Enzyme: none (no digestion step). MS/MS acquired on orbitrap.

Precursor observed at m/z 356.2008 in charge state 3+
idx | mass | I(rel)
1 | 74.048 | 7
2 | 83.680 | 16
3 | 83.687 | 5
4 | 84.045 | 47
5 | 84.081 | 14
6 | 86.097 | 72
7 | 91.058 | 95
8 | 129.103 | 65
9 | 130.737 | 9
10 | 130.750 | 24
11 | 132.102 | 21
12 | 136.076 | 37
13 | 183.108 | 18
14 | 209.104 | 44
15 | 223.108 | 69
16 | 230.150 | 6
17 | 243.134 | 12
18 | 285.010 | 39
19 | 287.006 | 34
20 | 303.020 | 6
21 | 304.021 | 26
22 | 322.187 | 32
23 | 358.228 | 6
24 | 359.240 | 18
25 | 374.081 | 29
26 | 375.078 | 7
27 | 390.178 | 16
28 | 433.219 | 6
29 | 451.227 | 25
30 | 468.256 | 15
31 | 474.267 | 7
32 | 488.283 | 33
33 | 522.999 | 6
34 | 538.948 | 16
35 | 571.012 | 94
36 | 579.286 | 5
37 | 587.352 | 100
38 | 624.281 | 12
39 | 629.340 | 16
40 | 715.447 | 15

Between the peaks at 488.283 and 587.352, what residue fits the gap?
Delta = 99.069; match: valine (V) (residue mass 99.068).

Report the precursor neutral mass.
Applying (m/z − 1.00728) × 3 yields 1065.581 Da.

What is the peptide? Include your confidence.
SYTKVEARL (confidence 0.99)

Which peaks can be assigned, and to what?
84.045 is Imm-E-H2O, 84.081 is Imm-K-NH3, 86.097 is Imm-L/I, 132.102 is y1, 136.076 is Imm-Y, 223.108 is a2, 358.228 is y6²⁺, 359.240 is y3, 468.256 is b8²⁺, 488.283 is y4, 587.352 is y5, 715.447 is y6

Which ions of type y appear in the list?
y1, y3, y4, y5 and y6.